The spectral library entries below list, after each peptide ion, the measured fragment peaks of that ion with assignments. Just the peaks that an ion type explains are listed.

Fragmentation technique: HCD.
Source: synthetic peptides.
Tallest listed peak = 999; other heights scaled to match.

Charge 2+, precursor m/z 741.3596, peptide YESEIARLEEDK
(129.1024,154) "y1-H2O"
(130.0863,81) "y1-NH3"
(136.0758,215) "imm(Y)"
(147.1129,368) "y1"
(244.1283,58) "y2-H2O"
(262.1396,731) "y2"
(265.1181,405) "a2"
(293.1130,484) "b2"
(373.1715,134) "y3-H2O"
(380.1451,84) "b3"
(391.1818,218) "y3"
(491.1758,63) "b4-H2O"
(509.1871,143) "b4"
(520.2247,87) "y4"
(595.3067,999) "y10++"
(633.3076,85) "y5"
(659.8288,201) "y11++"
(732.3556,628) "p-H2O++"
(789.4098,112) "y6"
(849.4122,83) "b7"
(860.4474,273) "y7"
(962.4972,80) "b8"
(973.5304,171) "y8"
(1091.5371,276) "b9"
(1102.5696,77) "y9"
(1171.5957,56) "y10-H2O"
(1172.5829,56) "y10-NH3"
(1189.6047,478) "y10"
(1220.5790,541) "b10"
(1335.6061,441) "b11"
How sure: firm

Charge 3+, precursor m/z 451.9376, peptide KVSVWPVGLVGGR
(143.1176,71) "internal GL-CO"
(158.0920,46) "y1-NH3"
(159.0916,150) "imm(W)"
(169.1338,118) "internal PV-CO"
(171.1128,42) "internal GL"
(175.1188,112) "y1"
(197.1298,39) "internal PV"
(254.1503,30) "internal PVG"
(272.1350,78) "y3-NH3"
(289.1615,323) "y3"
(300.6781,81) "b5++"
(349.2041,36) "b6++"
(371.2025,50) "y4-NH3"
(373.1866,54) "internal SVW"
(377.7311,43) "y8++"
(388.2297,398) "y4"
(414.2711,101) "b4"
(501.3170,76) "y5"
(541.3075,37) "y6-NH3"
(558.3351,999) "y6"
(572.3563,114) "a5"
(582.3409,68) "b5-H2O"
(600.3502,499) "b5"
(657.4052,158) "y7"
(754.4578,81) "y8"
(853.4941,86) "b8"
How sure: firm

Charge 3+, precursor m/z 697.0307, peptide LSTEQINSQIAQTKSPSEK
(129.1023,287) "y1-H2O"
(147.1130,199) "y1"
(173.1285,423) "a2"
(183.1129,194) "b2-H2O"
(185.0924,147) "internal SP"
(201.1231,335) "b2"
(203.1027,310) "internal TE-CO"
(213.0870,178) "internal TE-H2O"
(216.0979,253) "internal SQ"
(231.0973,325) "internal TE"
(240.0977,265) "internal EQ-H2O"
(258.1078,340) "internal EQ"
(284.1603,336) "b3-H2O"
(330.1408,356) "internal NSQ"
(359.1560,375) "internal TEQ"
(363.1885,157) "y3"
(442.2295,149) "y4-H2O"
(443.2259,247) "internal QINS"
(446.1875,152) "internal STEQ"
(460.2402,999) "y4"
(529.2643,160) "y5-H2O"
(547.2726,744) "y5"
(652.3457,202) "y12++"
(675.3682,301) "y6"
(709.3683,280) "y13++"
(765.9103,174) "y14++"
(776.4158,480) "y7"
(887.4551,201) "y8-NH3"
(904.4756,269) "y8"
(958.4935,154) "y9-NH3"
(975.5126,791) "y9"
(1088.5924,354) "y10"
(1303.6912,148) "y12"
(1417.7230,167) "y13"
How sure: firm

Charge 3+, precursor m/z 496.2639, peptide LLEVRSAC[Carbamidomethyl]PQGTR
(133.0429,11) "imm(C(cam))"
(175.1188,25) "y1"
(199.1803,235) "a2"
(227.1750,68) "b2"
(279.6533,44) "y5++"
(333.1880,39) "y3"
(461.2458,26) "y4"
(516.7527,34) "y9++"
(541.2731,11) "y5-NH3"
(557.7750,12) "y10-NH3++"
(558.2990,153) "y5"
(566.2875,262) "y10++"
(621.8029,86) "y11-H2O++"
(622.3001,92) "y11-NH3++"
(630.8083,999) "y11++"
(678.8398,19) "y12-NH3++"
(687.3507,432) "y12++"
(718.3336,19) "y6"
(769.4619,16) "b7"
(876.3982,26) "y8"
(929.4875,26) "b8"
How sure: firm

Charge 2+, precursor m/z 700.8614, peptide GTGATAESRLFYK
(129.1012,185) "y1-H2O"
(130.0855,100) "y1-NH3"
(136.0752,100) "imm(Y)"
(147.1128,364) "y1"
(198.0867,182) "b3-H2O"
(216.0980,84) "b3"
(259.1387,174) "a4"
(287.1364,271) "b4"
(310.1752,547) "y2"
(370.1724,163) "b5-H2O"
(388.1817,164) "b5"
(441.2103,168) "b6-H2O"
(457.2434,106) "y3"
(537.2715,111) "b11-H2O++"
(557.7986,374) "y9++"
(593.3193,110) "y10++"
(621.8251,737) "y11++"
(691.8571,999) "p-H2O++"
(813.4619,221) "y6"
(942.4998,371) "y7"
(944.4785,145) "b10"
(1013.5418,510) "y8"
(1091.5454,582) "b11"
(1114.5894,537) "y9"
(1242.6570,124) "y11"
(1254.5977,393) "b12"
How sure: firm